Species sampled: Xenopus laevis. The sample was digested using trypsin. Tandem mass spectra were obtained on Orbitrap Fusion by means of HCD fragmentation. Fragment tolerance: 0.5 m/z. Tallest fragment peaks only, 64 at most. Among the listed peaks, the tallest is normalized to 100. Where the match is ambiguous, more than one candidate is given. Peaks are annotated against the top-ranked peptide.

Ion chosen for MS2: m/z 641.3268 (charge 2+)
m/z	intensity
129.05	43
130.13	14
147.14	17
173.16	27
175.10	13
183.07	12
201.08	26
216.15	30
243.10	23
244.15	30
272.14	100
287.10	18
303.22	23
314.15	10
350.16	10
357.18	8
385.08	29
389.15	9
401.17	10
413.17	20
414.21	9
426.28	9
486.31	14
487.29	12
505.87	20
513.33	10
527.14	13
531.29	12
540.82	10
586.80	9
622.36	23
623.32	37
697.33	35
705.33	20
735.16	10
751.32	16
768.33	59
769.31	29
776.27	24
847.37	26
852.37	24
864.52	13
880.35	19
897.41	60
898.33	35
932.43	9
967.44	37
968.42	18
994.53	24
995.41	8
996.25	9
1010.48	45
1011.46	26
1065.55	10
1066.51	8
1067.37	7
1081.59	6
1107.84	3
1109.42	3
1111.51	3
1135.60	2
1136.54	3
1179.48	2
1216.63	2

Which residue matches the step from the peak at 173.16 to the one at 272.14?
The separation is 98.98, consistent with valine (V) at residue mass 99.07.

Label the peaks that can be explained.
147.14 y1 +K | 413.17 y3 +HE | 527.14 y4 +N | 697.33 y6 +GI | 768.33 y7 +A | 897.41 y8 +E | 1010.48 y9 +I | 505.87 y9++ | 1109.42 y10 +V | 173.16 b2 +DG | 272.14 b3 +V | 385.08 b4 +I | 1135.60 b11 | 129.05 y1-H2O | 622.36 y5-H2O | 623.32 y5-NH3 | 751.32 y7-NH3 | 880.35 y8-NH3 | 852.37 b9-NH3 | 244.15 a3 | 357.18 a4 | 486.31 a5 | 769.31 y7 13C | 898.33 y8 13C | 1011.46 y9 13C

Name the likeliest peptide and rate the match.
DGVIEAGINHEK [very high, 99%]

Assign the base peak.
The peak at m/z 272.14 belongs to b3, i.e. the first 3 residues (DGV), charge 1+.

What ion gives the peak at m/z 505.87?
The annotation at m/z 505.87 is y9++, which stands for the last 9 residues (IEAGINHEK), charge 2+.

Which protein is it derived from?
26S proteasome non-ATPase regulatory subunit 3 (XELAEV_18043155mg, A0A974H2J6), residues 457 to 468 (other genes whose proteins hold it: 2).